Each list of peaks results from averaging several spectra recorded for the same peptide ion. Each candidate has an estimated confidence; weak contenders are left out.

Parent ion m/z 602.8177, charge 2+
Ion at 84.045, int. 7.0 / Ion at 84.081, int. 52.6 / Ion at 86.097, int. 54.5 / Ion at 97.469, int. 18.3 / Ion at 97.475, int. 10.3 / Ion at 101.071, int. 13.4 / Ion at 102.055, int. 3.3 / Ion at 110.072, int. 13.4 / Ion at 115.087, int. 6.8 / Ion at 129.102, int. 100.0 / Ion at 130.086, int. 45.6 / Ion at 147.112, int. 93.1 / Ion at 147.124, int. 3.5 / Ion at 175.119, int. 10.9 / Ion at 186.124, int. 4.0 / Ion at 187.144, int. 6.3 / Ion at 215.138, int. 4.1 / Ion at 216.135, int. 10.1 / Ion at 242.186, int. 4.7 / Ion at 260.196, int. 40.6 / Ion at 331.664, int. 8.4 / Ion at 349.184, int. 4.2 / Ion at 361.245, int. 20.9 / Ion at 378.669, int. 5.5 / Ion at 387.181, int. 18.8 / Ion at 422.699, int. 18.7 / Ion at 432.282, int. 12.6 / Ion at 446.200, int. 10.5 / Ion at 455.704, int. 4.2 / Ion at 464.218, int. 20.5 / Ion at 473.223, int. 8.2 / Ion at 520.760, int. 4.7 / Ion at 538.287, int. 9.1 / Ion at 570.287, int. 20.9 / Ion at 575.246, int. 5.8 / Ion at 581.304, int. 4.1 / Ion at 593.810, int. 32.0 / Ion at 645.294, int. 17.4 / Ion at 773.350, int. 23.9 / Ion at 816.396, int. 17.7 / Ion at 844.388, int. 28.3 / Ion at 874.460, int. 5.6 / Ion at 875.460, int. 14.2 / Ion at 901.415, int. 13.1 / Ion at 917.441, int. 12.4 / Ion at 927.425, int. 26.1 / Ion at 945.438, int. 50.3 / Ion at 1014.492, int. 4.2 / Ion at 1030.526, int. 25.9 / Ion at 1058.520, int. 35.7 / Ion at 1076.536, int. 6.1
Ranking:
- SSRDQAQATLK, firm, 99%
PTMs: none | Calculated mass: 1203.6208 Da | Matched intensity: 82% | Bond coverage: 7 of 10 | Order not shown by the fragments: S1-R3, Q5-A6
Marked peaks: {"y1": 147.112, "y2": 260.196, "y3": 361.245, "y4": 432.282, "y8": 874.460, "b4": 446.200, "b6": 645.294, "b7": 773.350, "b7^2": 387.181, "b8": 844.388, "b8^2": 422.699, "b9": 945.438, "b9^2": 473.223, "b10": 1058.520, "y1-H2O": 129.102, "y1-NH3": 130.086, "y2-H2O": 242.186, "b7-NH3^2": 378.669, "b9-H2O": 927.425, "b9-H2O^2": 464.218, "b10-H2O^2": 520.760, "a8": 816.396, "a9": 917.441, "a10": 1030.526, "parent-H2O^2": 593.810, "TL-CO internal": 187.144, "TL internal": 215.138, "imm. Q-NH3": 84.045, "imm. K-NH3": 84.081, "imm. L/I": 86.097, "imm. Q": 101.071}

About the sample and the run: Sample species: Escherichia coli. These are HCD spectra.